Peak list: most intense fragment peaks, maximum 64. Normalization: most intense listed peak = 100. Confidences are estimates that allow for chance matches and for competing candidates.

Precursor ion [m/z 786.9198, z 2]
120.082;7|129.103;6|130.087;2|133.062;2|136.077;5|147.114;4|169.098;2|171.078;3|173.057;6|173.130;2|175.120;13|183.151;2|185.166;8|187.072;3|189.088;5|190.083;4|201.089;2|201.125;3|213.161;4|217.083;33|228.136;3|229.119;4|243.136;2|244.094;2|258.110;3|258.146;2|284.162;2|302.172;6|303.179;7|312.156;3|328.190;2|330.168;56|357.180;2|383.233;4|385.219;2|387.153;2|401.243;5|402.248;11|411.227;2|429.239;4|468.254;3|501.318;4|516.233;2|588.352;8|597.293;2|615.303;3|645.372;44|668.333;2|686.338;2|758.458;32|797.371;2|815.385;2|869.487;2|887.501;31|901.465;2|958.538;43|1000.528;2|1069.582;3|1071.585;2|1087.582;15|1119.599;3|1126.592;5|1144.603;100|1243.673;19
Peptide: TDLVGEAELGSVVQR, very high
Formula: C66H113N19O25
Share of listed intensity explained: 88%
Bonds covered: 13 of 14
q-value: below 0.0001
Precursor neutral mass: 1571.825 Da
Order taken from the database: T1-D2
Peak assignments: 175.120 (y1), 185.166 (internal-LV-CO), 187.072 (internal-GE), 189.088 (a2), 201.089 (internal-EA), 201.125 (internal-DL-CO), 213.161 (internal-LV), 217.083 (b2), 228.136 (internal-VQ), 229.119 (internal-DL), 243.136 (internal-EL), 258.110 (internal-GEA), 258.146 (internal-LGS), 302.172 (a3), 303.179 (y2), 312.156 (b3-H2O), 328.190 (internal-DLV), 330.168 (b3), 357.180 (internal-VGEA), 385.219 (y3-NH3), 387.153 (internal-GEAE), 401.243 (a4), 402.248 (y3), 411.227 (b4-H2O), 429.239 (b4), 501.318 (y4), 588.352 (y5), 597.293 (b6-H2O), 615.303 (b6), 645.372 (y6), 668.333 (b7-H2O), 686.338 (b7), 758.458 (y7), 797.371 (b8-H2O), 815.385 (b8), 869.487 (y8-H2O), 887.501 (y8), 958.538 (y9), 1087.582 (y10), 1126.592 (y11-H2O), 1144.603 (y11), 1243.673 (y12)

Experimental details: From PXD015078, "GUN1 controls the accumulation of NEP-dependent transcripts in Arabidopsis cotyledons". Biological source: Arabidopsis thaliana. Sample conditions: strain: Col-0; genotype: wild type; material: seedlings (cotyledons); treatment: lincomycin; time: 6 days after sowing; extract: soluble protein fraction. enzyme=trypsin. Acquisition was done on Q Exactive.